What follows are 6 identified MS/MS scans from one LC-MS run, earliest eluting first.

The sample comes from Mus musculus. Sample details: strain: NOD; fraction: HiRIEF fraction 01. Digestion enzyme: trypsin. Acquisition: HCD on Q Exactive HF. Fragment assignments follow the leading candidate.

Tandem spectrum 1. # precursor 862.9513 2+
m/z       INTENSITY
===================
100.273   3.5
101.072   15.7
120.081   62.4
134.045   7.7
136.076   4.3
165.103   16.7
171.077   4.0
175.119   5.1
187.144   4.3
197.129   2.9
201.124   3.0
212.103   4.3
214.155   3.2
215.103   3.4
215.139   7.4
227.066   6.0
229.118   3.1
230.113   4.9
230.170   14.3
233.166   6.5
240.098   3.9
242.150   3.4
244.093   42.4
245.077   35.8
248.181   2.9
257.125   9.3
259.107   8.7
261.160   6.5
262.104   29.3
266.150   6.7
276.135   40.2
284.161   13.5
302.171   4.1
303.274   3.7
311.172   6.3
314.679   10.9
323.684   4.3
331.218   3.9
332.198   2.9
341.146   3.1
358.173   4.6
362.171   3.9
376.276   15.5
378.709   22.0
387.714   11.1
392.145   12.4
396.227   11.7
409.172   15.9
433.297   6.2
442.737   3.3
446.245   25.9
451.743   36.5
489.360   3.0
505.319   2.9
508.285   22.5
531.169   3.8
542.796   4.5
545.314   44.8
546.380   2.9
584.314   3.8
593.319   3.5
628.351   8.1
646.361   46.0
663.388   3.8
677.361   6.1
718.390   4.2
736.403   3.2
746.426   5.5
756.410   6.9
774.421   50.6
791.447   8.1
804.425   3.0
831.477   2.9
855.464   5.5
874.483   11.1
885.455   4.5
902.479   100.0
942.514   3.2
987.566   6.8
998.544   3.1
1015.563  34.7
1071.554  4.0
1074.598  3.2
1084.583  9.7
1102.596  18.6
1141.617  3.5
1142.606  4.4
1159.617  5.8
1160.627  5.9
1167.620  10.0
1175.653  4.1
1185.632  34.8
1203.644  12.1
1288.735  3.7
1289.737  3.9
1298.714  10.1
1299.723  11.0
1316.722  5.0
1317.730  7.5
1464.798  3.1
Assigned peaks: 134.045 = y1 +D; 262.104 = y2 +Q; 409.172 = y3 +F; 331.218 = b1 +[TMT6plex]-T; 446.245 = b2 +D; 545.314 = b3 +V; 646.361 = b4 +T; 774.421 = b5 +Q; 902.479 = b6 +Q; 1015.563 = b7 +L; 1102.596 = b8 +S; 1203.644 = b9 +T; 1316.722 = b10 +L; 244.093 = y2-H2O; 245.077 = y2-NH3; 392.145 = y3-NH3; 628.351 = b4-H2O; 756.410 = b5-H2O; 885.455 = b6-NH3; 998.544 = b7-NH3; 1084.583 = b8-H2O; 1185.632 = b9-H2O; 1298.714 = b10-H2O; 746.426 = a5; 874.483 = a6; 987.566 = a7; 1074.598 = a8; 1175.653 = a9; 1288.735 = a10; 187.144 = int(TL-CO); 197.129 = int(TL-H2O); 201.124 = int(VT); 212.103 = int(TQ-H2O); 214.155 = int(QL-CO); 215.103 = int(DV); 215.139 = int(TL); 230.113 = int(TQ); 233.166 = int(LF-CO); 242.150 = int(QL); 257.125 = int(QQ); 261.160 = int(LF); 276.135 = int(FQ); 284.161 = int(LST-H2O); 302.171 = int(LST); 358.173 = int(TQQ); 101.072 = imm(Q); 120.081 = imm(F); 230.170 = cleaved tag; 1289.737 = a10 M+1; 1299.723 = b10-H2O M+1; 1317.730 = b10 M+1
Sequence: [TMT6plex]-TDVTQQLSTLFQD [firm]
Share of listed intensity explained: 72% | Organism: Mus musculus | Cleavage: one end was not made by the enzyme

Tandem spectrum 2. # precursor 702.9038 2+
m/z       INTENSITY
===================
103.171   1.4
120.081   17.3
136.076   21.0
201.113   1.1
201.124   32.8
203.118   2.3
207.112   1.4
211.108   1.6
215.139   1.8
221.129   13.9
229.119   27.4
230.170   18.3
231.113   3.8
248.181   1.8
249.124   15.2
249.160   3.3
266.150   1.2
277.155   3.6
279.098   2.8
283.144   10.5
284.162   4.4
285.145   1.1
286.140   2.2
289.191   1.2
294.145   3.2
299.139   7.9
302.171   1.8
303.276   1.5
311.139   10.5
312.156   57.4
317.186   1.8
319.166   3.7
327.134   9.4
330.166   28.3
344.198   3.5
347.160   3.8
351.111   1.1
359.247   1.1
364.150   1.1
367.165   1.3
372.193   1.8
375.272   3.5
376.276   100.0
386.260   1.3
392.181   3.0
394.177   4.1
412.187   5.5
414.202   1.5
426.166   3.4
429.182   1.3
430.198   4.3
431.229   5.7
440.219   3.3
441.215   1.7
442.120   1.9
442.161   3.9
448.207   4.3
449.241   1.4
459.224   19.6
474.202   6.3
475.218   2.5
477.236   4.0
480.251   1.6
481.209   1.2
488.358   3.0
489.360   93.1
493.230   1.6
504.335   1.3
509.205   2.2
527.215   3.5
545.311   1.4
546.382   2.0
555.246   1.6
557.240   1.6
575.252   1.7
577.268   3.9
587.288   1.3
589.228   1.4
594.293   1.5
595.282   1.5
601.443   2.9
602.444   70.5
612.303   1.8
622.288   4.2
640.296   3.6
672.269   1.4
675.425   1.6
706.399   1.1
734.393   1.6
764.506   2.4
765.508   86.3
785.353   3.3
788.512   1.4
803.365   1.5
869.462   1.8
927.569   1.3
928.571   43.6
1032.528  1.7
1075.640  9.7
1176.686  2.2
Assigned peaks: 376.276 = y1 +K[TMT6plex]; 489.360 = y2 +I; 602.444 = y3 +L; 765.508 = y4 +Y; 928.571 = y5 +Y; 1075.640 = y6 +F; 1176.686 = y7 +T; 229.119 = b2 +DL; 330.166 = b3 +T; 477.236 = b4 +F; 640.296 = b5 +Y; 803.365 = b6 +Y; 359.247 = y1-NH3; 211.108 = b2-H2O; 312.156 = b3-H2O; 459.224 = b4-H2O; 622.288 = b5-H2O; 785.353 = b6-H2O; 201.124 = a2; 302.171 = a3; 449.241 = a4; 612.303 = a5; 215.139 = int(LT); 221.129 = int(TF-CO); 231.113 = int(TF-H2O); 249.124 = int(TF); 249.160 = int(YL-CO); 277.155 = int(YL); 283.144 = int(FY-CO); 299.139 = int(YY-CO); 311.139 = int(FY); 327.134 = int(YY); 394.177 = int(TFY-H2O); 412.187 = int(TFY); 440.219 = int(YYL); 474.202 = int(FYY); 575.252 = int(TFYY); 587.288 = int(FYYL); 120.081 = imm(F); 136.076 = imm(Y); 230.170 = cleaved tag
Sequence: DLTFYYLIK[TMT6plex] [firm]
Share of listed intensity explained: 85% | Organism: Mus musculus

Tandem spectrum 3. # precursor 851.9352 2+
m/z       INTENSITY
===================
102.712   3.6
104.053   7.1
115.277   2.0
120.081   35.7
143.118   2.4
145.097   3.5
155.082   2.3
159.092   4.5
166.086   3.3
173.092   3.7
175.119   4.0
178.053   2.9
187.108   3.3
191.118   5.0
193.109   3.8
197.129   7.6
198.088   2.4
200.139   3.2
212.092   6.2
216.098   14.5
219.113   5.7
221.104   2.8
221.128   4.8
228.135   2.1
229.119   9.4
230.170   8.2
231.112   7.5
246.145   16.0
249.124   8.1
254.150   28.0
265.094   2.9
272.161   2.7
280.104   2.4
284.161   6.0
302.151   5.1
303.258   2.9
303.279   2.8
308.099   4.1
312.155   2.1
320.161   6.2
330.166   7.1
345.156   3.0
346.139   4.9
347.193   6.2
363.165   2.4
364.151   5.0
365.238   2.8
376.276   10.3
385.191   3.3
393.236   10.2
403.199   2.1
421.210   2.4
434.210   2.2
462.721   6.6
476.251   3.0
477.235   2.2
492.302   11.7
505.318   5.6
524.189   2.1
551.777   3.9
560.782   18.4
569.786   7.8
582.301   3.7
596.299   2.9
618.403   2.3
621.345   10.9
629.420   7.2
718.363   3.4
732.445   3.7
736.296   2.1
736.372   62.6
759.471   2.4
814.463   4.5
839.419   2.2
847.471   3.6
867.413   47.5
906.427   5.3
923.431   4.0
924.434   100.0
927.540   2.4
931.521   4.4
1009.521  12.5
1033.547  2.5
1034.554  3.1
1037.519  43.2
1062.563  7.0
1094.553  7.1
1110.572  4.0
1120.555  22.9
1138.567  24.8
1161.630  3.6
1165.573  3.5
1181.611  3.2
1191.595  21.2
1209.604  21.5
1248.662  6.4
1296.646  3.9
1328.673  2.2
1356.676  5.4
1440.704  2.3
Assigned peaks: 246.145 = y2 +NL; 347.193 = y3 +T; 393.236 = b1 +[TMT6plex]-Y; 492.302 = b2 +V; 621.345 = b3 +E; 736.372 = b4 +D; 867.413 = b5 +M; 924.434 = b6 +G; 1037.519 = b7 +L; 1138.567 = b8 +T; 1209.604 = b9 +A; 1356.676 = b10 +F; 228.135 = y2-H2O; 229.119 = y2-NH3; 330.166 = y3-NH3; 476.251 = y4-H2O; 477.235 = y4-NH3; 718.363 = b4-H2O; 906.427 = b6-H2O; 1120.555 = b8-H2O; 1191.595 = b9-H2O; 365.238 = a1; 839.419 = a5; 1009.521 = a7; 1110.572 = a8; 1181.611 = a9; 1328.673 = a10; 145.097 = int(TA-CO); 155.082 = int(TA-H2O); 173.092 = int(TA); 191.118 = int(AF-CO); 198.088 = int(TN-H2O); 216.098 = int(TN); 219.113 = int(AF); 221.128 = int(FT-CO); 231.112 = int(FT-H2O); 249.124 = int(FT); 254.150 = int(GLT-H2O); 272.161 = int(GLT); 302.151 = int(TAF-H2O); 320.161 = int(TAF); 345.156 = int(FTN-H2O); 363.165 = int(FTN); 403.199 = int(MGLT); 421.210 = int(TAFT); 104.053 = imm(M); 120.081 = imm(F); 230.170 = cleaved tag
Sequence: [TMT6plex]-YVEDMGLTAFTNL [firm]
Share of listed intensity explained: 73% | Cleavage: one end was not made by the enzyme

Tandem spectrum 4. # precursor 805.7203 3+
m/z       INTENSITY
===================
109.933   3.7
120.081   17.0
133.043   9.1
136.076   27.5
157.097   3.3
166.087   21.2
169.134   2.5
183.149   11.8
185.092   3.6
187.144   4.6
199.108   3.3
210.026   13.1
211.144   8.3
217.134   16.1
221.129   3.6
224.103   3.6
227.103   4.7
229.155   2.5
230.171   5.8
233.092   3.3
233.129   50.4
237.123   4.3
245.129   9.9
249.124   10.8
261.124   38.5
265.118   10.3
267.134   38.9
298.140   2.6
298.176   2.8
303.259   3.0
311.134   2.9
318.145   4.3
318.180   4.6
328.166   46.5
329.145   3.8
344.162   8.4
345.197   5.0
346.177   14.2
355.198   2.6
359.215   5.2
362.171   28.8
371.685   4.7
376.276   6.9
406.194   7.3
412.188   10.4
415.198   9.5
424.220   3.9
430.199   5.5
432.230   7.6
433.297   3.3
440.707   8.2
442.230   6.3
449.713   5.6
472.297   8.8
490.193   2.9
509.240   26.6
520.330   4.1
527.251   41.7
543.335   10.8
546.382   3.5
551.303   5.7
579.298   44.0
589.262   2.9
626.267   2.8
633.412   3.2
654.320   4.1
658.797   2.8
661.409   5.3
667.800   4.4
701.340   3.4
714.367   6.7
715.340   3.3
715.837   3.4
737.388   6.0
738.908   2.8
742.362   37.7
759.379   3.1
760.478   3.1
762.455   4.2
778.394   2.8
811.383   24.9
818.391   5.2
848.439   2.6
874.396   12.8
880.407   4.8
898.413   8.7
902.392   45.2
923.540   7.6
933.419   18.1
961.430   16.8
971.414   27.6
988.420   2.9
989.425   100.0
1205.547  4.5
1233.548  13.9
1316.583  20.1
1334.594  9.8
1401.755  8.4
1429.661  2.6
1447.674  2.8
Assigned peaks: 166.087 = y1 +F; 267.134 = y2 +T; 430.199 = y3 +Y; 527.251 = y4 +P; 737.388 = y6 +PL; 345.197 = b1 +[TMT6plex]-D; 432.230 = b2 +S; 579.298 = b3 +F; 742.362 = b4 +Y; 902.392 = b5 +C[Carbamidomethyl]; 989.425 = b6 +S; 1233.548 = b8 +PF; 1334.594 = b9 +T; 1447.674 = b10 +I; 249.124 = y2-H2O; 412.188 = y3-H2O; 509.240 = y4-H2O; 971.414 = b6-H2O; 1316.583 = b9-H2O; 1429.661 = b10-H2O; 551.303 = a3; 714.367 = a4; 874.396 = a5; 961.430 = a6; 1205.547 = a8; 157.097 = int(SP-CO); 183.149 = int(PL-CO); 185.092 = int(SP); 211.144 = int(PL); 217.134 = int(PF-CO); 233.129 = int(PY-CO); 237.123 = int(YT-CO); 245.129 = int(PF); 261.124 = int(PY); 265.118 = int(YT); 298.176 = int(SPL); 328.166 = int(PFT-H2O); 329.145 = int(SGSP); 344.162 = int(PYT-H2O); 346.177 = int(PFT); 355.198 = int(GSPL); 362.171 = int(PYT); 120.081 = imm(F); 133.043 = imm(C(cam)); 136.076 = imm(Y); 230.171 = cleaved tag
Sequence: [TMT6plex]-DSFYC[Carbamidomethyl]SPFTISGSPLPYTF [firm]
Share of listed intensity explained: 75% | Cleavage: one end was not made by the enzyme

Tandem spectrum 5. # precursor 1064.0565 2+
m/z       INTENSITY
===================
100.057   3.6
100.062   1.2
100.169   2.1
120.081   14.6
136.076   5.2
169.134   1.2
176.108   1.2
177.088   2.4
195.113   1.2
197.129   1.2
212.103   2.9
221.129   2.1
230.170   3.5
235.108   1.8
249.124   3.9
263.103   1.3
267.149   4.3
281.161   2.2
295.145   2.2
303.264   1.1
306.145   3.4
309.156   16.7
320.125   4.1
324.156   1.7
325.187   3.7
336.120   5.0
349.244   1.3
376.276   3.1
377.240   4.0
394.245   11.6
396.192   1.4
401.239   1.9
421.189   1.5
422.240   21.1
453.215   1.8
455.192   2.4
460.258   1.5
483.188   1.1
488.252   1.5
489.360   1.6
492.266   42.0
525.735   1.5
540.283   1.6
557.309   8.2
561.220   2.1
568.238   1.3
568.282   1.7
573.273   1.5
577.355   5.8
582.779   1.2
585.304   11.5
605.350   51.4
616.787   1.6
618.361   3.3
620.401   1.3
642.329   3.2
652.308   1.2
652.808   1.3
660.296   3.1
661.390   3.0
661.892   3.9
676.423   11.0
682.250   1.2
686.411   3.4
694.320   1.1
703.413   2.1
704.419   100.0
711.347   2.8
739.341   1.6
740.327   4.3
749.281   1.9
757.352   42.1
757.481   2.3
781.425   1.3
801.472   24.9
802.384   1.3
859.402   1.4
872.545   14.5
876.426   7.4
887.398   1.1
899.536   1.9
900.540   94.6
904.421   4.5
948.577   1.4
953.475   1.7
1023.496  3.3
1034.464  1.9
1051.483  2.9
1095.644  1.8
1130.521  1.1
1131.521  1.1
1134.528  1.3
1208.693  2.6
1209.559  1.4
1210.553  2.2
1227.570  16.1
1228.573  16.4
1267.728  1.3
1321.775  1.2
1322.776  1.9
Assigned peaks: 177.088 = y2 +TG; 324.156 = y3 +F; 1130.521 = y10; 1227.570 = y11 +P; 377.240 = b1 +[TMT6plex]-F; 492.266 = b2 +D; 605.350 = b3 +L; 704.419 = b4 +V; 801.472 = b5 +P; 900.540 = b6 +V; 1208.693 = b9 +PPN; 1321.775 = b10 +L; 306.145 = y3-H2O; 453.215 = y4-H2O; 568.238 = y5-H2O; 1209.559 = y11-H2O; 1210.553 = y11-NH3; 686.411 = b4-H2O; 349.244 = a1; 577.355 = a3; 676.423 = a4; 872.545 = a6; 169.134 = int(VP-CO); 195.113 = int(PP); 197.129 = int(VP); 212.103 = int(PN); 221.129 = int(FT-CO); 235.108 = int(DF-CO); 249.124 = int(FT); 263.103 = int(DF); 267.149 = int(FF-CO); 295.145 = int(FF); 309.156 = int(PPN); 320.125 = int(GDF); 325.187 = int(PNL); 336.120 = int(YGD); 396.192 = int(FFT); 422.240 = int(PPNL); 483.188 = int(YGDF); 488.252 = int(PNLY); 585.304 = int(PPNLY); 618.361 = int(PVPPNL); 642.329 = int(PPNLYG); 660.296 = int(PNLYGD); 120.081 = imm(F); 136.076 = imm(Y); 230.170 = cleaved tag; 1131.521 = y10 M+1; 1228.573 = y11 M+1; 1322.776 = b10 M+1
Sequence: [TMT6plex]-FDLVPVPPNLYGDFFTG [firm]
Share of listed intensity explained: 77% | Cleavage: one end was not made by the enzyme

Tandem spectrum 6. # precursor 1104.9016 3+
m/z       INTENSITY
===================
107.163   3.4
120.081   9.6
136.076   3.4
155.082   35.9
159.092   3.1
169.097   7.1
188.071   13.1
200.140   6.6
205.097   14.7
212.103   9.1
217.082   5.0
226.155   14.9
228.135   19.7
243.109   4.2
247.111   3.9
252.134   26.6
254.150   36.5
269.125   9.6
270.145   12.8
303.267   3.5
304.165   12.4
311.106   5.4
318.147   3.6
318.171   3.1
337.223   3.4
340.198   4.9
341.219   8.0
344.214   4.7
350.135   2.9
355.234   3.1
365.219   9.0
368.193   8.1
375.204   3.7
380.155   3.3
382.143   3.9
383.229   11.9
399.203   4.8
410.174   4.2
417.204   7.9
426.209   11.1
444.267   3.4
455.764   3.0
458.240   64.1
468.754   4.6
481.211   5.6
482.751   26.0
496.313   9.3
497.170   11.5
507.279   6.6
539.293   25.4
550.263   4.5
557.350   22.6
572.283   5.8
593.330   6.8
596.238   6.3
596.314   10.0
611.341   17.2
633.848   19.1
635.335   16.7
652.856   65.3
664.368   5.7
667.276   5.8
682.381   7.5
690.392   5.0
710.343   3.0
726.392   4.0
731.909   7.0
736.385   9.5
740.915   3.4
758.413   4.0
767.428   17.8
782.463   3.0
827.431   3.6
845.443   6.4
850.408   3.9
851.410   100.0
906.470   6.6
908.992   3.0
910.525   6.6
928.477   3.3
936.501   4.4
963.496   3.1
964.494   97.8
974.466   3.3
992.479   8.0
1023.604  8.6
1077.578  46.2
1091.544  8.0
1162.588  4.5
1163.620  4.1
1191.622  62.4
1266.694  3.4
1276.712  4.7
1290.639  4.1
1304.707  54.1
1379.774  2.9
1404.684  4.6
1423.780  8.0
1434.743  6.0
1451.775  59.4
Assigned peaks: 205.097 = y1 +W; 304.165 = y2 +V; 458.240 = y4 +PG; 572.283 = y5 +N; 344.214 = b1 +[TMT6plex]-N; 507.279 = b2 +Y; 635.335 = b3 +Q; 736.385 = b4 +T; 851.410 = b5 +D; 964.494 = b6 +I; 1077.578 = b7 +I; 1191.622 = b8 +N; 1304.707 = b9 +L; 1451.775 = b10 +F; 1434.743 = b10-NH3; 936.501 = a6; 1163.620 = a8; 1276.712 = a9; 1423.780 = a10; 155.082 = int(PG); 169.097 = int(PA); 200.140 = int(IN-CO); 212.103 = int(NP); 217.082 = int(TD); 228.135 = int(IN); 243.109 = int(QN); 247.111 = int(M[Oxidation]V); 252.134 = int(PAT-H2O); 254.150 = int(PGV); 269.125 = int(NPG); 270.145 = int(PAT); 311.106 = int(YM[Oxidation]); 318.147 = int(M[Oxidation]VA); 341.219 = int(IIN); 350.135 = int(DAY); 368.193 = int(NPGV); 375.204 = int(NLF); 382.143 = int(AYM[Oxidation]); 383.229 = int(PATL); 410.174 = int(YM[Oxidation]V); 481.211 = int(AYM[Oxidation]V); 496.313 = int(PATLI); 497.170 = int(DAYM[Oxidation]); 611.341 = int(PATLID); 120.081 = imm(F); 136.076 = imm(Y); 159.092 = imm(W)
Sequence: [TMT6plex]-NYQTDIINLFPATLIDAYM[Oxidation]VAQNPGVW [good]
Share of listed intensity explained: 67% | Organism: Mus musculus | Cleavage: one end was not made by the enzyme